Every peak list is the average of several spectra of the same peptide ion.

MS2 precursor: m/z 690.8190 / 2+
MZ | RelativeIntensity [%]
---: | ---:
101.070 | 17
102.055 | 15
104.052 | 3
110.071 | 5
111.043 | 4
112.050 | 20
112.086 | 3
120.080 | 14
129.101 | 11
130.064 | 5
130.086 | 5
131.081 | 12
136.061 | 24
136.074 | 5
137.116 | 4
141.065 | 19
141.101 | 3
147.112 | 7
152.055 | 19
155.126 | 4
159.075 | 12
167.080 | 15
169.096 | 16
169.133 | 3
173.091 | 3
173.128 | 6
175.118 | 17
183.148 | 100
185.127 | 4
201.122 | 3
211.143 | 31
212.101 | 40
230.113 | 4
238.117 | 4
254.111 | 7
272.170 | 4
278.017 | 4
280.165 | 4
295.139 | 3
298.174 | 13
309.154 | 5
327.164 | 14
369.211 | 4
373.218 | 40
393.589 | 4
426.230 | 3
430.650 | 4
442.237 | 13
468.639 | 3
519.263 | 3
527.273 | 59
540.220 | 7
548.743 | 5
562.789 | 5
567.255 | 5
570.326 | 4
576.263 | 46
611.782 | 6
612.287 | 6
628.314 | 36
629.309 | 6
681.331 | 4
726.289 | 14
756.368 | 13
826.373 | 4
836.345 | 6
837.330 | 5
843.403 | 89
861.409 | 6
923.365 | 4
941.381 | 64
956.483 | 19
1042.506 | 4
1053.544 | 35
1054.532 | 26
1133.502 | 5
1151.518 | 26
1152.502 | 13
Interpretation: ASAPISQWS(+79.97)PTR
Confidence in the match: 99%
Other possibilities: n/a
Calculated monoisotopic mass: 1379.6235 Da
Cleavages seen: 9 of 11
Stretches of unproven order: A1-S2, P10-T11
Peaks accounted for: y1 (175.118); y3 (373.218); y4 (540.220); y5 (726.289); y7 (941.381); y9 (1151.518); y9++ (576.263); y10++ (611.782); b2 (159.075); b3 (230.113); b4 (327.164); b6 (527.273); y4-H3PO4 (442.237); y5-H3PO4 (628.314); y6-H3PO4 (756.368); y6-H2O (836.345); y6-NH3 (837.330); y7-H3PO4 (843.403); y7-H2O (923.365); y8-H3PO4 (956.483); y9-H3PO4 (1053.544); y9-H2O (1133.502); y9-H2O++ (567.255); y10-H3PO4++ (562.789); b2-H2O (141.065); b3-H2O (212.101); b4-H2O (309.154); a2 (131.081); AP-CO internal (141.101); AP internal (169.096); IS-CO internal (173.128); PI-CO internal (183.148); IS internal (201.122); PI internal (211.143); PIS-H2O internal (280.165); PIS internal (298.174); SAPI internal (369.211); PISQ internal (426.230); immonium Q (101.070); immonium R-NH3 (112.086); y10++ 13C (612.287); y5-H3PO4 13C (629.309); y9-H3PO4 13C (1054.532)

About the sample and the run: Material from Mus musculus was analysed. Method used for fragmentation: HCD.